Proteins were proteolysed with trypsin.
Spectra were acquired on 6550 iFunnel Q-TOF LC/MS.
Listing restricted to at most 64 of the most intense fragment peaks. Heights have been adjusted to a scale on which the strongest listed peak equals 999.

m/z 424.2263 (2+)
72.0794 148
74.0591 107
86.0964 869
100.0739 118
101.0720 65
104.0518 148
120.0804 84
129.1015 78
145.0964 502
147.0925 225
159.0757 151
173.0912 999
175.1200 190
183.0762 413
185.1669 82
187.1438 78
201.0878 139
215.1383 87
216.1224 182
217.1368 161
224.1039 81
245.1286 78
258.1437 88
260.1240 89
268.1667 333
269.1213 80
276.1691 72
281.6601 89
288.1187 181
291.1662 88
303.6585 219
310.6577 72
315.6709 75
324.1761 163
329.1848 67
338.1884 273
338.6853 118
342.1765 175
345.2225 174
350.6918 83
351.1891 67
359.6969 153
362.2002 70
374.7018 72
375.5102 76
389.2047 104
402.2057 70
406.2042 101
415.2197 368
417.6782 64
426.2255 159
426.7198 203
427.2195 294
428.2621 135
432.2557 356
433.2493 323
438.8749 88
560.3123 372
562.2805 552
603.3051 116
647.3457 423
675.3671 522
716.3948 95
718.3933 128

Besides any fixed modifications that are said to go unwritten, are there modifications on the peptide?
No, nothing to report.

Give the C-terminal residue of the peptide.
Lysine, symbol K.

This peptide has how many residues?
Its length is 9 residues.

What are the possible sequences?
1. ATIEAASGK, near certain

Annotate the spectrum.
imm(T) 74.0591
imm(L/I) 86.0964
y1-18 129.1015
a2 145.0964
b2 173.0912
b3-18 268.1667
y3 291.1662
y7-18^2 329.1848
y7^2 338.1884
y4 362.2002
b4 415.2197
y6 562.2805
y7 675.3671

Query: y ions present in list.
y3, y4, y6 and y7.

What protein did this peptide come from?
Small ribosomal subunit protein bS6 (rpsF, G4T058), residues 27 to 35.

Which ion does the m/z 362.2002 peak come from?
That peak, m/z 362.2002, is y4: the last 4 residues (ASGK), charge 1+.